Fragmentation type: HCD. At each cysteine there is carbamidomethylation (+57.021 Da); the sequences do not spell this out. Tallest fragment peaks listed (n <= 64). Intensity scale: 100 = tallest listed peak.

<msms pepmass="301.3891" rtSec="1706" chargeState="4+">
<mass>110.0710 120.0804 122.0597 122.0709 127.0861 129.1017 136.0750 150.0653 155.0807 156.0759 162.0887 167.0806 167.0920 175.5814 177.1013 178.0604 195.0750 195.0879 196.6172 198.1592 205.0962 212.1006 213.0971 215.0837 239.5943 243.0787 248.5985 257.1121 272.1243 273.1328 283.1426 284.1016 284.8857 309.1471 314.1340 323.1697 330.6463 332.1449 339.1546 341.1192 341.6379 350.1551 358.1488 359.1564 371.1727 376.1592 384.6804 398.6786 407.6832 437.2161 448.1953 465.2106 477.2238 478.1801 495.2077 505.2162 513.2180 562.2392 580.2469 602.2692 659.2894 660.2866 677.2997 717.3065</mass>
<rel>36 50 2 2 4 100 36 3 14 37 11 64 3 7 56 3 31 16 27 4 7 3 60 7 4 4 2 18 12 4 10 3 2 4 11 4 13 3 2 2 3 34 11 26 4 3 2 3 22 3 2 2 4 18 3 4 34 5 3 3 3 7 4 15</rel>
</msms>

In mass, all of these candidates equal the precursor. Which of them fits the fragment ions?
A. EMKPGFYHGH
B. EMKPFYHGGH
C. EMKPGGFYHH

Choose A, EMKPGFYHGH. Looking at matched b and y ions, we get 12 for A, 6 for B and 7 for C.

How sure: secure, 99%
Peak assignments: 213.0971 -> y2 | 177.1013 -> int(GF-28) | 120.0804 -> imm. F | 156.0759 -> y1 | 110.0710 -> imm. H | 136.0750 -> imm. Y | 350.1551 -> y3 | 513.2180 -> y4 | 359.1564 -> y6^2 | 407.6832 -> y7^2 | 257.1121 -> y4^2 | 195.0879 -> y2-18 | 717.3065 -> y6 | 155.0807 -> int(PG) | 330.6463 -> y5^2 | 272.1243 -> y7^3 | 358.1488 -> int(YHG) | 175.5814 -> y3^2 | 205.0962 -> int(GF) | 660.2866 -> y5 | 505.2162 -> int(GFYH) | 127.0861 -> int(PG-28) | 371.1727 -> b3-18 | 243.0787 -> b2-18 | 332.1449 -> y3-18 | 602.2692 -> int(PGFYH) | 659.2894 -> int(PGFYHG) | 495.2077 -> y4-18 | 448.1953 -> int(FYH) | 465.2106 -> int(PGFY)